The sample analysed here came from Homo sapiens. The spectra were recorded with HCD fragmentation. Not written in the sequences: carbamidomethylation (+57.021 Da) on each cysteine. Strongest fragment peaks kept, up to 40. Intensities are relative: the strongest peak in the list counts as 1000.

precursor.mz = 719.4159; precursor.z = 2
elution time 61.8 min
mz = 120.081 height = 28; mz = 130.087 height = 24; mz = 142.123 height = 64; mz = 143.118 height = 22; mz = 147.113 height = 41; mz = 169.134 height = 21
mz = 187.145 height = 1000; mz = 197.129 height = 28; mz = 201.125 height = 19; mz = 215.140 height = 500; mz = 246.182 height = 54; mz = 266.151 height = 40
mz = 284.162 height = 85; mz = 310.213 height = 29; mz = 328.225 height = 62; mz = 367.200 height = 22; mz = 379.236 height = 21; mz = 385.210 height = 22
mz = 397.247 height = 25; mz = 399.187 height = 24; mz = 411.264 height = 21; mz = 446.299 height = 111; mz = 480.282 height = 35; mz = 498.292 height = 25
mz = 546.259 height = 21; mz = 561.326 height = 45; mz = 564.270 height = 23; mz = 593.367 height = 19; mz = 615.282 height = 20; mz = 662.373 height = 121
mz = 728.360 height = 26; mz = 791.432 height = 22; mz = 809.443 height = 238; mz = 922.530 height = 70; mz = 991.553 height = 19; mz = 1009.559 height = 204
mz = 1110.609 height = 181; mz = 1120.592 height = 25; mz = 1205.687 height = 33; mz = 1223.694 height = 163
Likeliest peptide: TILTSLFTDSLVK, secure
Formula: C66H112N14O21
Backbone bonds with an ion: 10 of 12
Organism: Homo sapiens
Assignments:
y1 147.113
y2 246.182
y4 446.299
y5 561.326
y6 662.373
y7 809.443
y8 922.530
y9 1009.559
y10 1110.609
y11 1223.694
b2 215.140
b3 328.225
y1-NH3 130.087
y7-H2O 791.432
y9-H2O 991.553
y11-H2O 1205.687
b2-H2O 197.129
b3-H2O 310.213
b4-H2O 411.264
b5-H2O 498.292
a2 187.145
internal SL 201.125
immonium F 120.081